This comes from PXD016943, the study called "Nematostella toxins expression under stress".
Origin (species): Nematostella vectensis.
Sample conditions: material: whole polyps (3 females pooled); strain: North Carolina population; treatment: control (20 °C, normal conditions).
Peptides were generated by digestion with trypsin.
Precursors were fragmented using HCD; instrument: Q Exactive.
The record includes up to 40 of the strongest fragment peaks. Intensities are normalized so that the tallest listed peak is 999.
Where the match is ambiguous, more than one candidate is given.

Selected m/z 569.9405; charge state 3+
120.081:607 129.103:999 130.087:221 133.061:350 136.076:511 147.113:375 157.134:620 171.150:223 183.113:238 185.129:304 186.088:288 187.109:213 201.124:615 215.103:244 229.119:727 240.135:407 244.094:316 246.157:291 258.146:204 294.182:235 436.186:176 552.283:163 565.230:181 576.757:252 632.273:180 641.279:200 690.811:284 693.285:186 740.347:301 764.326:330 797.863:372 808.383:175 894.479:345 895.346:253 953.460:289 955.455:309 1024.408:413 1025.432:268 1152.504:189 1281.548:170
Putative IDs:
  IDVVEKEMAQEC(+57.02)EK | 99%
Modified residues: carbamidomethylation on C12 | Molecular formula: C70H118N18O27S2 | Precursor mass error: +8.3 ppm | Share of listed intensity explained: 52% | Bonds covered: 11 of 13 | Protein: ATP synthase subunit d, mitochondrial (NEMVEDRAFT_v1g191692, A7SNG9) | Position in protein: 90-103 | Observed mass: 1706.800 Da | Residues the ladder does not order: E7-M8, C12-E13
Fragment ions:
120.081 607 ?
129.103 999 y1-H2O
130.087 221 y1-NH3
133.061 350 ?
136.076 511 ?
147.113 375 y1
157.134 620 ?
171.150 223 ?
183.113 238 ?
185.129 304 ?
186.088 288 ?
187.109 213 int. DV-CO
201.124 615 a2
215.103 244 int. DV
229.119 727 b2
240.135 407 ?
244.094 316 ?
246.157 291 ?
258.146 204 y2-H2O
294.182 235 ?
436.186 176 y3
552.283 163 ?
565.230 181 y4
576.757 252 y9++
632.273 180 y10-H2O++
641.279 200 y10++
690.811 284 y11++
693.285 186 y5
740.347 301 y12++
764.326 330 y6
797.863 372 y13++
808.383 175 ?
894.479 345 ?
895.346 253 ?
953.460 289 ?
955.455 309 ?
1024.408 413 y8
1025.432 268 ?
1152.504 189 y9
1281.548 170 y10